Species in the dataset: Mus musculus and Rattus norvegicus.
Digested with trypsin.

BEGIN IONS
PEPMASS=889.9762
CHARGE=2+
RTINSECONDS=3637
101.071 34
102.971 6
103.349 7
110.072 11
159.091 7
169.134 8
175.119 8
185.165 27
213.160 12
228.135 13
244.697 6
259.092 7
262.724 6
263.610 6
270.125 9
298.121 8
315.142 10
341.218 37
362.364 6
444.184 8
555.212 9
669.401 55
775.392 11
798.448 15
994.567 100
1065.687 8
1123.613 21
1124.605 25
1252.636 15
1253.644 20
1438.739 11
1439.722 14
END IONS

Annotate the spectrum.
175.119 = y_1 +R, 669.401 = y_6, 798.448 = y_7 +E, 994.567 = y_9 +PV, 1123.613 = y_10 +E, 1252.636 = y_11 +E, 1438.739 = y_12 +W, 213.160 = b_2 +IV, 341.218 = b_3 +Q, 775.392 = y_13-NH3++, 185.165 = a_2, 228.135 = int(VQ), 259.092 = int(EE), 315.142 = int(QW), 101.071 = imm Q, 159.091 = imm W, 1253.644 = y_11 M+1

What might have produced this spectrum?
IVQWEEPVEPNGLIR [confident]